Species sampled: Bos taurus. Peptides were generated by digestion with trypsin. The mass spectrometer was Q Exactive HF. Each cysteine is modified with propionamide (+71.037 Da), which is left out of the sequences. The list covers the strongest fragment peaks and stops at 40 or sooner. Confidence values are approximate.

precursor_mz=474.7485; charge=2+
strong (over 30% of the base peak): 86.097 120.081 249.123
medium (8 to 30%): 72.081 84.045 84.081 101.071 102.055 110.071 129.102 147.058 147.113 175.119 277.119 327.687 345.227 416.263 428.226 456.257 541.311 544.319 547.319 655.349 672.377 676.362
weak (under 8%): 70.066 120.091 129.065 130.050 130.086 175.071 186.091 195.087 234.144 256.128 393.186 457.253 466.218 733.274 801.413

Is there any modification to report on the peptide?
Nope.

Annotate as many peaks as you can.
imm E-H2O at 84.045, imm L/I at 86.097, imm Q at 101.071, imm E at 102.055, imm F at 120.081, int AG at 129.065, y1 at 175.119, a2 at 249.123, b2 at 277.119, y3 at 345.227, y4 at 416.263, y5 at 544.319, y6-NH3 at 655.349, y6 at 672.377, y7 at 801.413

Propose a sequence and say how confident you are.
FEQQAGLR (99%)

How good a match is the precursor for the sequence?
Compared with the calculated m/z (474.7485), the error amounts to 0.0 ppm.

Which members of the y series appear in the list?
y1, y3, y4, y5, y6 and y7.